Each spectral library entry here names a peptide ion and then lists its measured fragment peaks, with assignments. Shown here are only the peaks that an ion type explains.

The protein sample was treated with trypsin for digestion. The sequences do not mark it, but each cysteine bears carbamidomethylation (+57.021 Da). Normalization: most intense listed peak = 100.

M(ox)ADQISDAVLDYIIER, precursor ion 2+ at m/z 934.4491
86.096 15 L/I immonium
530.322 15 y(4)
693.380 45 y(5)
808.425 15 y(6)
921.497 41 y(7)
1020.589 31 y(8)
1091.617 19 y(9)
1206.655 20 y(10)
1293.657 100 y(11)
Assignment confidence: confident, 99%

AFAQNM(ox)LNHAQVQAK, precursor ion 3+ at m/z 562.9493
110.072 31 H immonium
120.081 100 F immonium
191.117 94 a(2)
219.111 41 b(2)
290.154 15 b(3)
314.147 22 internal AQN
445.277 36 y(4)
522.240 21 b(9)++
573.337 27 y(5)
635.319 21 y(11)++
644.364 37 y(6)
781.422 36 y(7)
Assignment confidence: confident, 98%

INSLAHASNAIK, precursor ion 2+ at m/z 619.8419
147.114 37 y(1)
228.133 82 b(2)
280.138 64 internal AHA
297.158 100 b(3)-H2O
298.144 36 b(3)-NH3
315.169 73 b(3)
532.304 27 y(5)
603.344 27 y(6)
636.345 55 b(6)
740.391 57 y(7)
811.445 69 y(8)
1011.573 27 y(10)
Assignment confidence: confident, 99%